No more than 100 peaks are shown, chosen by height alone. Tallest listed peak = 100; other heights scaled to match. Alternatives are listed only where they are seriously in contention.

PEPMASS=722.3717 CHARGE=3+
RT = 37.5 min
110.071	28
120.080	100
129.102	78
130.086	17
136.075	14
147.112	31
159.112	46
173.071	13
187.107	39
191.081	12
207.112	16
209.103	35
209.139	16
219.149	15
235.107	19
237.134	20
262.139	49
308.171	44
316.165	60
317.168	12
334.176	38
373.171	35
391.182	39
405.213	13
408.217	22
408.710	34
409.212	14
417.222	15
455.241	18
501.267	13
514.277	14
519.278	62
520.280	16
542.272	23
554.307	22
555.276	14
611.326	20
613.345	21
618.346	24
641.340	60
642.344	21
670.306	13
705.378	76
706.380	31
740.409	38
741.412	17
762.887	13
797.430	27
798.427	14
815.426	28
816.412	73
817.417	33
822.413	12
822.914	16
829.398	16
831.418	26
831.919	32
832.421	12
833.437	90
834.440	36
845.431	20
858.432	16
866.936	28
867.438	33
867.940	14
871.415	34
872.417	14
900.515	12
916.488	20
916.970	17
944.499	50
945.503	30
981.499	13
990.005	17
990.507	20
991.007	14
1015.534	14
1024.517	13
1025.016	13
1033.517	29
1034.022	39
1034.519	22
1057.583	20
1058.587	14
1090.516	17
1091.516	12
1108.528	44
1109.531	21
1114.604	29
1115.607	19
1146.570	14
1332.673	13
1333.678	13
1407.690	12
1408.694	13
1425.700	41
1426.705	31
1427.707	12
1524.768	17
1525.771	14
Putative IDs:
- VSFVAHVGFLGW[Dioxidation]QSVKEDK, probability 0.90
Elemental formula: C100H149N25O29; Precursor error: -0.9 ppm; Residues whose order the peaks leave open: none
Explained peaks: [(110.071, "imm(H)"), (120.080, "imm(F)"), (129.102, "y1-18"), (130.086, "y1-17"), (147.112, "y1"), (159.112, "a2"), (187.107, "b2"), (207.112, "internal SF-28"), (209.103, "internal AH"), (209.139, "internal HV-28"), (235.107, "internal SF"), (237.134, "internal HV"), (262.139, "y2"), (308.171, "internal VAH"), (316.165, "b3-18"), (317.168, "b3-18 M+1"), (334.176, "b3"), (373.171, "y3-18"), (391.182, "y3"), (405.213, "internal SFVA"), (408.217, "y7-18(2+)"), (408.710, "y7-17(2+)"), (409.212, "y7-17(2+) M+1"), (417.222, "y7(2+)"), (455.241, "internal FVAH"), (501.267, "y4-18"), (519.278, "y4"), (520.280, "y4 M+1"), (613.345, "a6"), (618.346, "y5"), (641.340, "b6"), (642.344, "b6 M+1"), (705.378, "y6"), (706.380, "y6 M+1"), (740.409, "b7"), (741.412, "b7 M+1"), (762.887, "y13(2+)"), (797.430, "b8"), (798.427, "b8 M+1"), (815.426, "y7-18"), (816.412, "y7-17"), (817.417, "y7-17 M+1"), (822.413, "y14-18(2+)"), (822.914, "y14-18(2+) M+1"), (831.418, "y14(2+)"), (831.919, "y14(2+) M+1"), (832.421, "y14(2+) M+2"), (833.437, "y7"), (834.440, "y7 M+1"), (866.936, "y15(2+)"), (867.438, "y15(2+) M+1"), (867.940, "y15(2+) M+2"), (944.499, "b9"), (945.503, "b9 M+1"), (981.499, "y17-17(2+)"), (990.005, "y17(2+)"), (990.507, "y17(2+) M+1"), (991.007, "y17(2+) M+2"), (1024.517, "y18-18(2+)"), (1025.016, "y18-18(2+) M+1"), (1033.517, "y18(2+)"), (1034.022, "y18(2+) M+1"), (1034.519, "y18(2+) M+2"), (1057.583, "b10"), (1058.587, "b10 M+1"), (1090.516, "y9-18"), (1091.516, "y9-18 M+1"), (1108.528, "y9"), (1109.531, "y9 M+1"), (1114.604, "b11"), (1115.607, "b11 M+1"), (1332.673, "b12"), (1333.678, "b12 M+1"), (1407.690, "y12-18"), (1408.694, "y12-18 M+1"), (1425.700, "y12"), (1426.705, "y12 M+1"), (1427.707, "y12 M+2"), (1524.768, "y13"), (1525.771, "y13 M+1")]

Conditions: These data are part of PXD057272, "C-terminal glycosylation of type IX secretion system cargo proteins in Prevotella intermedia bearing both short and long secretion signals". In terms of species, the sample is from Prevotella intermedia ATCC 25611 = DSM 20706. Conditions of this sample: strain: ATCC 25611; medium: brain-heart infusion and tryptic soy broth with hemin, vitamin K and cysteine; time: 24 h growth. The proteins were cleaved with trypsin. Which instrument? Orbitrap Fusion Lumos.